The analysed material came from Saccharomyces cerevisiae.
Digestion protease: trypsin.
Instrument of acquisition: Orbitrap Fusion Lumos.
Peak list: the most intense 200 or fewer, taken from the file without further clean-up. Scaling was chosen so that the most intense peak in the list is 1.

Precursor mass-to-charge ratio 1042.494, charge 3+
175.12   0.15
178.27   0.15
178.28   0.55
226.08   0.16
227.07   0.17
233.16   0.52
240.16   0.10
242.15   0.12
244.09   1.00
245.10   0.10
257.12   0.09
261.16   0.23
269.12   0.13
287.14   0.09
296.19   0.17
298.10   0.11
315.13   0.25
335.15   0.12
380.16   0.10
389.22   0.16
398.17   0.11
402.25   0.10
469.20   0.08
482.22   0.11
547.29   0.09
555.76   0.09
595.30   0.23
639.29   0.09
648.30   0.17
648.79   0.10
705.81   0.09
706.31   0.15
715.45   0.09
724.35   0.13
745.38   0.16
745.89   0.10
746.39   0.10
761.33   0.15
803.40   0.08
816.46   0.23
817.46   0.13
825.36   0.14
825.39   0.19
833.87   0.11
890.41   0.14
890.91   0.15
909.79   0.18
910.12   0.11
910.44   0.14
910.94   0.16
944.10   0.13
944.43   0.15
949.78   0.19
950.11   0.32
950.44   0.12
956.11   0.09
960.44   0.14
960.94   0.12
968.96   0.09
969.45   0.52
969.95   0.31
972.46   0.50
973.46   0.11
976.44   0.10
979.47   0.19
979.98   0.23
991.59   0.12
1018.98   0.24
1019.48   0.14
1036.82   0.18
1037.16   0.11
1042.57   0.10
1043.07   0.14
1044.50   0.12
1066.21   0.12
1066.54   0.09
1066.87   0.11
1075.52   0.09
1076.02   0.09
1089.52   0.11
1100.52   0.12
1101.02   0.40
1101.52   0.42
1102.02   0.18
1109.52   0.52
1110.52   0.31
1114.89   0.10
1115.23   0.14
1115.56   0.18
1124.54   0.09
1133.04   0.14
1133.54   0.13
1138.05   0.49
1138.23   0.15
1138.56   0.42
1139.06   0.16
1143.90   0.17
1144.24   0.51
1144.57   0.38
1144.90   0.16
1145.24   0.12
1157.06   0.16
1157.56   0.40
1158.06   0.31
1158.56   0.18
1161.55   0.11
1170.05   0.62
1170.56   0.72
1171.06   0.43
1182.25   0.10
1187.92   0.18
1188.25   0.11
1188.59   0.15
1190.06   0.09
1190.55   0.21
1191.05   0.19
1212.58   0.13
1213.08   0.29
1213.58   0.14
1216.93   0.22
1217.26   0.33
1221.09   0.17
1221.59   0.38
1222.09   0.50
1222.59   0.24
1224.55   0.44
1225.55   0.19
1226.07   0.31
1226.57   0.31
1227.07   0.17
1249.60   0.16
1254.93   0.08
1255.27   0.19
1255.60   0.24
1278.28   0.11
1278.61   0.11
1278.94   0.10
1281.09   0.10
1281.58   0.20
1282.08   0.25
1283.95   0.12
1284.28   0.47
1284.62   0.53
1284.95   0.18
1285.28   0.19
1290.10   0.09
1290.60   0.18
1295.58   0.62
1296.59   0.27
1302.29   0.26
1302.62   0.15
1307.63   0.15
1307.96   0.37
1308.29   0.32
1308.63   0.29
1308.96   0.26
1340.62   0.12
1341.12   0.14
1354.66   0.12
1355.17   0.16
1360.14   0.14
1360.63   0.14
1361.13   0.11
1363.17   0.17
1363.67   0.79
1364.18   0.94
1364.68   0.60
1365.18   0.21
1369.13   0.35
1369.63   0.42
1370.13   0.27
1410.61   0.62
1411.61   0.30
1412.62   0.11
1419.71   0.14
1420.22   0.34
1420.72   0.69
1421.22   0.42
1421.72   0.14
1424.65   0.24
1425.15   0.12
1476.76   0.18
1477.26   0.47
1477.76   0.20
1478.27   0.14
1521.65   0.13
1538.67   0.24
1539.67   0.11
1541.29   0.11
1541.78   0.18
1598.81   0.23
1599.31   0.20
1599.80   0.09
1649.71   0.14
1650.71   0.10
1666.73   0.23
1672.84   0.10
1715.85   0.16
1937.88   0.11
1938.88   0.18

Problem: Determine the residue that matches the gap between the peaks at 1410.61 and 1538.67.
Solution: Delta = 128.06; match: glutamine (Q) (residue mass 128.06).

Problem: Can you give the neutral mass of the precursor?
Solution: Mass (neutral) 3124.460 Da, computed as (m/z − 1.00728) × 3.

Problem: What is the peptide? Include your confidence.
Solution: FLQGTQADDLVSAIQQN(+0.98)AN(+0.98)HFTELFC(+57.02)R
Confidence: high

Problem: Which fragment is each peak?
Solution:
| m/z | ion |
|---|---|
| 175.12 | y1 |
| 233.16 | a2 |
| 261.16 | b2 |
| 269.12 | internal-QGT-H2O |
| 287.14 | internal-QGT |
| 315.13 | internal-QAD |
| 335.15 | y2 |
| 389.22 | b3 |
| 482.22 | y3 |
| 547.29 | b5 |
| 595.30 | y4 |
| 639.29 | y10-H2O^2 |
| 648.30 | y10^2 |
| 648.79 | y10^2 M+1 |
| 705.81 | y11^2 |
| 706.31 | y11^2 M+1 |
| 724.35 | y5 |
| 761.33 | y12-NH3^2 |
| 825.36 | y13-NH3^2 |
| 825.39 | y6 |
| 833.87 | y13^2 |
| 890.41 | y14^2 |
| 890.91 | y14^2 M+1 |
| 960.44 | y16-H2O^2 |
| 960.94 | y16-H2O^2 M+1 |
| 969.45 | y16^2 |
| 969.95 | y16^2 M+1 |
| 972.46 | y7 |
| 973.46 | y7 M+1 |
| 976.44 | b9 |
| 1018.98 | y17^2 |
| 1019.48 | y17^2 M+1 |
| 1036.82 | parent-NH3^3 |
| 1037.16 | parent-NH3^3 M+1 |
| 1075.52 | y18^2 |
| 1076.02 | y18^2 M+1 |
| 1089.52 | b10 |
| 1109.52 | y8 |
| 1110.52 | y8 M+1 |
| 1133.04 | y19^2 |
| 1133.54 | y19^2 M+1 |
| 1190.55 | y20^2 |
| 1191.05 | y20^2 M+1 |
| 1224.55 | y9 |
| 1225.55 | y9 M+1 |
| 1226.07 | y21^2 |
| 1226.57 | y21^2 M+1 |
| 1227.07 | y21^2 M+2 |
| 1281.09 | y22-H2O^2 |
| 1281.58 | y22-NH3^2 |
| 1282.08 | y22-NH3^2 M+1 |
| 1290.10 | y22^2 |
| 1290.60 | y22^2 M+1 |
| 1295.58 | y10 |
| 1296.59 | y10 M+1 |
| 1340.62 | y23^2 |
| 1341.12 | y23^2 M+1 |
| 1360.14 | y24-H2O^2 |
| 1360.63 | y24-H2O^2 M+1 |
| 1361.13 | y24-H2O^2 M+2 |
| 1369.13 | y24^2 |
| 1369.63 | y24^2 M+1 |
| 1370.13 | y24^2 M+2 |
| 1410.61 | y11 |
| 1411.61 | y11 M+1 |
| 1412.62 | y11 M+2 |
| 1424.65 | y25-NH3^2 |
| 1425.15 | y25-NH3^2 M+1 |
| 1521.65 | y12-NH3 |
| 1538.67 | y12 |
| 1539.67 | y12 M+1 |
| 1649.71 | y13-NH3 |
| 1650.71 | y13-NH3 M+1 |
| 1666.73 | y13 |
| 1715.85 | b16 |
| 1937.88 | y16 |
| 1938.88 | y16 M+1 |